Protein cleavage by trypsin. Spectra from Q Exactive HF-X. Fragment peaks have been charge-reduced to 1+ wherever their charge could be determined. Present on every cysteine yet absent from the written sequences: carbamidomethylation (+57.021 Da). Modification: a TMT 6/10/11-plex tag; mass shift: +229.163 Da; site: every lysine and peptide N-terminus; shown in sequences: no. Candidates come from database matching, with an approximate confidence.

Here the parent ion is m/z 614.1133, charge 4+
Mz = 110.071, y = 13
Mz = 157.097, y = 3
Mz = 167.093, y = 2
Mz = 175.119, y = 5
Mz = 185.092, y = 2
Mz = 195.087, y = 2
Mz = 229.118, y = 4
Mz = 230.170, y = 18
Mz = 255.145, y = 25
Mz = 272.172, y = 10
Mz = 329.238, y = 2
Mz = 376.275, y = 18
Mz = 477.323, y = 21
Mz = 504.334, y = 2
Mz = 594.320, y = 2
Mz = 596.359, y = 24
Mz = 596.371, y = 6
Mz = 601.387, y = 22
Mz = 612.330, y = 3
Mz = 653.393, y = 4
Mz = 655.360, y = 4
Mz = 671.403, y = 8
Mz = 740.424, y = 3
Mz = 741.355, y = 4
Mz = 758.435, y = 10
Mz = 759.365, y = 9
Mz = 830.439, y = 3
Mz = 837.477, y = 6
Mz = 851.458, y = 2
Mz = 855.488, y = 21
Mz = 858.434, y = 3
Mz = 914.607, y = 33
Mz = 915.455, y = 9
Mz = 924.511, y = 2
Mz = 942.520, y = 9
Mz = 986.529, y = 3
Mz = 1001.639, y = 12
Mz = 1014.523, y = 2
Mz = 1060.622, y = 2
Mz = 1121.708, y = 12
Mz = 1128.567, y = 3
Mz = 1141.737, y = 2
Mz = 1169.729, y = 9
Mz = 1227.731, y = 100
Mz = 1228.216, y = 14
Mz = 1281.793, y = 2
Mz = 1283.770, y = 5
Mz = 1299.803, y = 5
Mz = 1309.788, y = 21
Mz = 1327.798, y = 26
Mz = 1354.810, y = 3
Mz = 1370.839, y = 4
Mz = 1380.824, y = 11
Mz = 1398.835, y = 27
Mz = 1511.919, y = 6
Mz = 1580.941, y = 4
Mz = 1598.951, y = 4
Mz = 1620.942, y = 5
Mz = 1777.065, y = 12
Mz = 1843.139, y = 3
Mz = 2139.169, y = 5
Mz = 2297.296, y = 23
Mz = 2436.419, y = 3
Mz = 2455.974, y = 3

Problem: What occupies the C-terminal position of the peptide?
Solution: K, that is, lysine.

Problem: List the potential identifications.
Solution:
#1 VKLDSPAGTALSPSGHTK	almost certain, 99%

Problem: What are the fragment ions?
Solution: 110.07 -> imm(H), 157.10 -> int SP-CO, 167.09 -> int GH-CO, 185.09 -> int SP, 195.09 -> int GH, 229.12 -> int LD, 230.17 -> tag ion, 329.24 -> b1, 376.28 -> y1, 477.32 -> y2, 596.37 -> y3-H2O, 653.39 -> y4-H2O, 671.40 -> y4, 740.42 -> y5-H2O, 758.44 -> y5, 837.48 -> y6-H2O, 855.49 -> y6, 914.61 -> b4, 924.51 -> y7-H2O, 942.52 -> y7, 1001.64 -> b5, 1141.74 -> a7, 1169.73 -> b7, 1299.80 -> a9, 1309.79 -> b9-H2O, 1327.80 -> b9, 1370.84 -> a10, 1380.82 -> b10-H2O, 1398.84 -> b10, 1511.92 -> b11, 1580.94 -> b12-H2O, 1598.95 -> b12

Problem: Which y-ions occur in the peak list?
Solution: y1, y2, y4, y5, y6 and y7.

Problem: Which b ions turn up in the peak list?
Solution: b1, b4, b5, b7, b9, b10, b11 and b12.